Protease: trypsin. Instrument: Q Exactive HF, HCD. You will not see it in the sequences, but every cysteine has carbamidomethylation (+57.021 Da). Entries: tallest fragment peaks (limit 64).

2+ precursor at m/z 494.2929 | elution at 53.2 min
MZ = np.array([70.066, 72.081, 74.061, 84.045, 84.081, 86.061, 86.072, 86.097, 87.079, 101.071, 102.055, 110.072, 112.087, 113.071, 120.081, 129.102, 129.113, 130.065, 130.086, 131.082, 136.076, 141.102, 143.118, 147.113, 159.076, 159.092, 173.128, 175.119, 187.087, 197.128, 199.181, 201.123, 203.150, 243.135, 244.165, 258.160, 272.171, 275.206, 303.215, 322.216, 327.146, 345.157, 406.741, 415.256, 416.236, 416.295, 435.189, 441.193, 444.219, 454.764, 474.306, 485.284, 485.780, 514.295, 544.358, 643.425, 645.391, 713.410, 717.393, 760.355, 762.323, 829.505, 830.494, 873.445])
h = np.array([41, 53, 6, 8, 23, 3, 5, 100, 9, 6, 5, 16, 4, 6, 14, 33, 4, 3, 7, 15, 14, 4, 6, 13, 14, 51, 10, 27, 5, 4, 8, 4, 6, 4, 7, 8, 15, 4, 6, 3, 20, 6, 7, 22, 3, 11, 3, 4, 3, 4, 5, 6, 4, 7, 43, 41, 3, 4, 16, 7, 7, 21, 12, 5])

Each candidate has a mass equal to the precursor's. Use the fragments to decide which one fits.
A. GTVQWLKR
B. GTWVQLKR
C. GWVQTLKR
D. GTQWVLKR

Which one? B, GTWVQLKR. Tally of matched b and y ions: 6 for A, 11 for B, 4 for C and 6 for D.

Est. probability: 0.99
Fragment annotation: 175.119 [y1], 303.215 [y2], 416.295 [y3], 544.358 [y4], 643.425 [y5], 322.216 [y5++], 829.505 [y6], 415.256 [y6++], 159.076 [b2], 345.157 [b3], 444.219 [b4], 406.741 [y6-NH3++], 327.146 [b3-H2O], 131.082 [a2], 485.284 [prec-H2O++], 485.780 [prec-NH3++], 72.081 [immonium V], 74.061 [immonium T], 84.045 [immonium Q-NH3], 84.081 [immonium K-NH3], 86.097 [immonium L/I], 101.071 [immonium Q], 112.087 [immonium R-NH3], 129.113 [immonium R], 159.092 [immonium W]